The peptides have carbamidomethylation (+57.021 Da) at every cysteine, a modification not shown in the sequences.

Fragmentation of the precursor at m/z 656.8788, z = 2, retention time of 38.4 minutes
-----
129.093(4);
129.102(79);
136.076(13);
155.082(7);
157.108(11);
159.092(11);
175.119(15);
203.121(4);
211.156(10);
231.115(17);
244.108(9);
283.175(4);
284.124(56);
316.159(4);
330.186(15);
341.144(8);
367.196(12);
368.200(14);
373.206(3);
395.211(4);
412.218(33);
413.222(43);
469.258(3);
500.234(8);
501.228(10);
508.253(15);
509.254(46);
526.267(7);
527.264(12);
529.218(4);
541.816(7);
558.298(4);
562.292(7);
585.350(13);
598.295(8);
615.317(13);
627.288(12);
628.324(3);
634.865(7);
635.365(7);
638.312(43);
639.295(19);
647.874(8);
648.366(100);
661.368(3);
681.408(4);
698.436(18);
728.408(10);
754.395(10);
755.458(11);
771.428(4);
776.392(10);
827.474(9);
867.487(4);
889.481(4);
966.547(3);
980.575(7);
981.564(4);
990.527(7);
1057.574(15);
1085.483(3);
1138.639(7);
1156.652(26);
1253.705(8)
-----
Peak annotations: y1 +R = 175.119 | y5 = 558.298 | y6 +G = 615.317 | y7 +L = 728.408 | y8 +V = 827.474 | y10 +MV = 1057.574 | y11 +V = 1156.652 | b5 = 585.350 | b6 +L = 698.436 | b7 +G = 755.458 | b9 +PQ = 980.575 | b11 +TG = 1138.639 | y1-H2O = 157.108 | y3-NH3 = 316.159 | y6-NH3 = 598.295 | b4-NH3 = 469.258 | b6-NH3 = 681.408 | p-H2O++ = 647.874 | p-NH3++ = 648.366 | internal-VMV = 330.186
Candidates, best first: {"RVMVVLGPQTGR": "secure"}
Modified residues: none; Molecular formula: C56H101N19O15S; Theoretical neutral mass: 1311.7445 Da; Precursor error: -1.1 ppm; Share of listed intensity explained: 33%; Backbone bonds with an ion: 8 of 11; Measured neutral mass: 1311.743 Da; Order taken from the database: M3-V4, P8-Q9, T10-G11

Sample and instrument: Species sampled: Homo sapiens. Fragmentation mode: HCD.